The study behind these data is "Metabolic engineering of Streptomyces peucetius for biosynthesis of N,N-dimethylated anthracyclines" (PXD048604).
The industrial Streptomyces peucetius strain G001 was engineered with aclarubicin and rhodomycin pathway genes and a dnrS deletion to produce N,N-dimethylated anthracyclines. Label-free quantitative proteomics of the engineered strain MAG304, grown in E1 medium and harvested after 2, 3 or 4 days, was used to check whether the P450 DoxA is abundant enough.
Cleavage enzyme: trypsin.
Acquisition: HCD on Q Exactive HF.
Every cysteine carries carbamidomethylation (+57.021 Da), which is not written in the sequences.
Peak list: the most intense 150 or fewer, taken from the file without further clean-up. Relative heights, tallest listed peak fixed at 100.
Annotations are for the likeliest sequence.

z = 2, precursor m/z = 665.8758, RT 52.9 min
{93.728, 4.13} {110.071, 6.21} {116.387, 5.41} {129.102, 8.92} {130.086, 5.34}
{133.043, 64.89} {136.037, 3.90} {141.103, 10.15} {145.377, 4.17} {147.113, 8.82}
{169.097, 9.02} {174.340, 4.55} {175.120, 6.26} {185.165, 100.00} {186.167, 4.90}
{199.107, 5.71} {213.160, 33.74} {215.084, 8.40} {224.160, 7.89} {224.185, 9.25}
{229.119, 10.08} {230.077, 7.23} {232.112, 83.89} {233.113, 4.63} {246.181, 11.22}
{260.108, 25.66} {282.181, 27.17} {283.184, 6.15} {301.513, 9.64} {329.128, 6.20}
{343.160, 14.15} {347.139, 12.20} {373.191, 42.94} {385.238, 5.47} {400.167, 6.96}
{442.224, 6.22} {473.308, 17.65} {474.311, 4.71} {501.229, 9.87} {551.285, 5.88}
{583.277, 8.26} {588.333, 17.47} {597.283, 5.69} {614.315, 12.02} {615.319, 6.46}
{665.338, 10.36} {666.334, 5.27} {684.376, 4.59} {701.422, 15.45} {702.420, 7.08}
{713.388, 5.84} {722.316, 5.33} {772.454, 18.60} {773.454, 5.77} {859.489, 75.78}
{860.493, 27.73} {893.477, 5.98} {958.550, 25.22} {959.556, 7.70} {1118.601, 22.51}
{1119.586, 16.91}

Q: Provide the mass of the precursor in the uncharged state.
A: 1329.737 Da = 2 × (m/z − 1.00728).

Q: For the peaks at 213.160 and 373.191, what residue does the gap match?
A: It works out to 160.031, which fits cysteine (C) with carbamidomethylation (residue mass 160.031).

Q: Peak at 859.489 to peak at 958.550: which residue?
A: The distance between the peaks is 99.061, which fits the residue mass of valine (V), 99.068.

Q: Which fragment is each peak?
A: 147.113 -> y1 +K, 246.181 -> y2 +V, 473.308 -> y4 +NL, 588.333 -> y5 +D, 701.422 -> y6 +I, 772.454 -> y7 +A, 859.489 -> y8 +S, 958.550 -> y9 +V, 213.160 -> b2 +LV, 373.191 -> b3 +C, 129.102 -> y1-H2O, 130.086 -> y1-NH3, 551.285 -> y10-NH3 2+, 185.165 -> a2, 229.119 -> internal ID, 230.077 -> internal DN, 232.112 -> internal VC-CO, 260.108 -> internal VC, 329.128 -> internal CVS-H2O, 343.160 -> internal IDN, 347.139 -> internal CVS, 133.043 -> C(cam) immonium, 186.167 -> a2 isotope, 233.113 -> internal VC-CO isotope, 474.311 -> y4 isotope, 702.420 -> y6 isotope, 773.454 -> y7 isotope, 860.493 -> y8 isotope, 959.556 -> y9 isotope

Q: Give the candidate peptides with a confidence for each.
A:
1. LVCVSAIDNLVK: 0.99

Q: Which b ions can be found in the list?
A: b2 and b3.

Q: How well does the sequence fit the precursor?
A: The expected m/z is 665.8736, making the error +3.3 ppm.